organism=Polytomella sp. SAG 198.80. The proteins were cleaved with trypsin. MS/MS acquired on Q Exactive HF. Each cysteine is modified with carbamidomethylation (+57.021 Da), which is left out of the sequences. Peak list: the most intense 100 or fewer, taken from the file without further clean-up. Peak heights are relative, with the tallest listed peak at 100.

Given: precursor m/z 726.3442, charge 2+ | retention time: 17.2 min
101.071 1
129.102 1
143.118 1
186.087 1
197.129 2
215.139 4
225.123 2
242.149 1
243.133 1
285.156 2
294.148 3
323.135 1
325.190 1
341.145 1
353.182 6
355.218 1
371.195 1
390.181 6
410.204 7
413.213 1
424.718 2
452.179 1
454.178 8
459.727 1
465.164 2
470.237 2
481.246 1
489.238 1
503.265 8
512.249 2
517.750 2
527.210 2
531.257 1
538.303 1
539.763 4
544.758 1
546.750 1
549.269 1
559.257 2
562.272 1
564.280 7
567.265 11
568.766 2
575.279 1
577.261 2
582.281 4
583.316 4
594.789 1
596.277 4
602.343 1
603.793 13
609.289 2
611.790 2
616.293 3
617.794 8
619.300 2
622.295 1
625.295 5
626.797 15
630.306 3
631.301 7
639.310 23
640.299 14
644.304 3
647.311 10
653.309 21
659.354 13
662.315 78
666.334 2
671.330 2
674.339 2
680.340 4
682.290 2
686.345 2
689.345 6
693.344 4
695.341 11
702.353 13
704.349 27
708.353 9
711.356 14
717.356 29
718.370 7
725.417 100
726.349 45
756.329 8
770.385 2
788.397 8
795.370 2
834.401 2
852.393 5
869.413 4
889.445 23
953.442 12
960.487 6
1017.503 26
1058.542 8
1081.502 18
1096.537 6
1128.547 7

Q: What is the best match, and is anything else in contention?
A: ELQGATEGVLCM[Oxidation]K (98%)

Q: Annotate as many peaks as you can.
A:
* 101.071 = imm Q
* 129.102 = y1-H2O
* 215.139 = a2
* 225.123 = b2-H2O
* 243.133 = b2
* 294.148 = y2
* 353.182 = b3-H2O
* 371.195 = b3
* 390.181 = y3-CH4SO
* 410.204 = b4-H2O
* 454.178 = y3
* 481.246 = b5-H2O
* 503.265 = y4-CH4SO
* 567.265 = y4
* 582.281 = b6-H2O
* 596.277 = y11-H2O++
* 653.309 = y12-NH3++
* 659.354 = y6-CH4SO
* 666.334 = y5
* 726.349 = parent++
* 788.397 = y7-CH4SO
* 852.393 = y7
* 889.445 = y8-CH4SO
* 953.442 = y8
* 960.487 = y9-CH4SO
* 1017.503 = y10-CH4SO
* 1081.502 = y10